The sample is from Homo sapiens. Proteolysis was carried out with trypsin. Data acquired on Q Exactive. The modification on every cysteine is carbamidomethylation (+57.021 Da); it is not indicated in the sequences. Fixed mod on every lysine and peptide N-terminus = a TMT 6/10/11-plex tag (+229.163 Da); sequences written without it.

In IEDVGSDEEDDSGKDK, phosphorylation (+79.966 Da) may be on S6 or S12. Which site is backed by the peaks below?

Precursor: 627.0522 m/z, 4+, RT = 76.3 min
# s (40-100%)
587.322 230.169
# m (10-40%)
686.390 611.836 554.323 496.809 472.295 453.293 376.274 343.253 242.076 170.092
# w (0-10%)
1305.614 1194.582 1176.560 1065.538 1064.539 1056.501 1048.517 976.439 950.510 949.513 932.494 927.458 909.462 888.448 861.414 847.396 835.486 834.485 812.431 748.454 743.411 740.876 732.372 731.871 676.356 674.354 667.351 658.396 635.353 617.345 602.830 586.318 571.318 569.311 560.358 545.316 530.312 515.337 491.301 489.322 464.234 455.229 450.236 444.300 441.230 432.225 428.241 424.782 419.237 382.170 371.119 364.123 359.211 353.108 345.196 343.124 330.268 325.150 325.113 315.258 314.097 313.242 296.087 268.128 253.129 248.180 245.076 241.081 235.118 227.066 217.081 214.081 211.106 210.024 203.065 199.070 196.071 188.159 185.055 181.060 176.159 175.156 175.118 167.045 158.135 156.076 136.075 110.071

The peptide is IEDVGS(+79.97)DEEDDSGKDK; the site is S6. Fits S6, not S12: y5++ at 496.809, y6++ at 554.323 and y7++ at 611.836.

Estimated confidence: secure
Assignments: {"int DS-H2O": 185.055, "int DS": 203.065, "int ED-CO": 217.081, "int ED-H2O": 227.066, "tag ion": 230.169, "int ED": 245.076, "a1": 315.258, "b1": 343.253, "y1": 376.274, "y3++": 424.782, "a2": 444.300, "y4++": 453.293, "b2": 472.295, "y2": 491.301, "y5++": 496.809, "int GKD": 530.312, "y6-H2O++": 545.316, "y6++": 554.323, "b3-H2O": 569.311, "b3": 587.322, "y7-H2O++": 602.830, "y7++": 611.836, "int DSGK": 617.345, "a4": 658.396, "y8-H2O++": 667.351, "y8++": 676.356, "b4": 686.390, "y9-H2O++": 731.871, "y9-H2O++ isotope": 732.372, "y9++": 740.876, "b5": 743.411, "b6-H3PO4": 812.431, "y12-H3PO4++": 861.414, "b7-H3PO4": 927.458, "b8-H3PO4": 1056.501}